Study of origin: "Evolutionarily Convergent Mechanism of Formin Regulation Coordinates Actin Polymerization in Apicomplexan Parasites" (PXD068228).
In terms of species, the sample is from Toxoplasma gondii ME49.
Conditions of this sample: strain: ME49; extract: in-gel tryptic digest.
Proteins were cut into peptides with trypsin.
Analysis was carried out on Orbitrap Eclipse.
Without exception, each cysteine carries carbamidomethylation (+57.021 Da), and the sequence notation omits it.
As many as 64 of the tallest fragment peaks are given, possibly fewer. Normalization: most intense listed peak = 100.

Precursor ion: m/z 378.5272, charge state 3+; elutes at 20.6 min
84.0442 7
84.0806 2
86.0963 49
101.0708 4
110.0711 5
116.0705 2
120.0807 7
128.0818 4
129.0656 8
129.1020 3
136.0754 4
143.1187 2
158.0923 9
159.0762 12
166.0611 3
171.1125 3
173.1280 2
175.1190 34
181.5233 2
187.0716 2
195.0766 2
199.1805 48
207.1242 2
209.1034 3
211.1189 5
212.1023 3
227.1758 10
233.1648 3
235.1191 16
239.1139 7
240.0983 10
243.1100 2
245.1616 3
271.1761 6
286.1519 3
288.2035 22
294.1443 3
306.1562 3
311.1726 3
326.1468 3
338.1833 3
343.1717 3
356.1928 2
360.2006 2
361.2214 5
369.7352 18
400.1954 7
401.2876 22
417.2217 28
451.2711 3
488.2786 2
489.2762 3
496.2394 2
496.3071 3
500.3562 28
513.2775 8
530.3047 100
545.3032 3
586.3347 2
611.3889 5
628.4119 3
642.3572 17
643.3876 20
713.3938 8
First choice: DAPHAPGAELR
ID confidence: 99%
Mods: none
Chemical formula: C48H76N16O16
Theoretical neutral mass: 1132.5625 Da
Precursor error: -2.4 ppm
Explained intensity: 34%
Bonds covered: 7 of 10
Source protein: MIF4G domain-containing protein (TGME49_254940, S8GIF7)
Position in protein: 1922-1932
Species: Toxoplasma gondii
Order not fixed by the main ion series: D1-A2, P3-H4, A8-E9
Fragment matches:
- imm E-H2O, 84.04
- imm L/I, 86.10
- imm H, 110.07
- y1-NH3+, 158.09
- a2+, 159.08
- y1+, 175.12
- b2+, 187.07
- y2-NH3+, 271.18
- y2+, 288.20
- internal APH, 306.16
- y8-NH3++, 417.22
- y4+, 488.28
- y5+, 545.30
- y6+, 642.36
- y7+, 713.39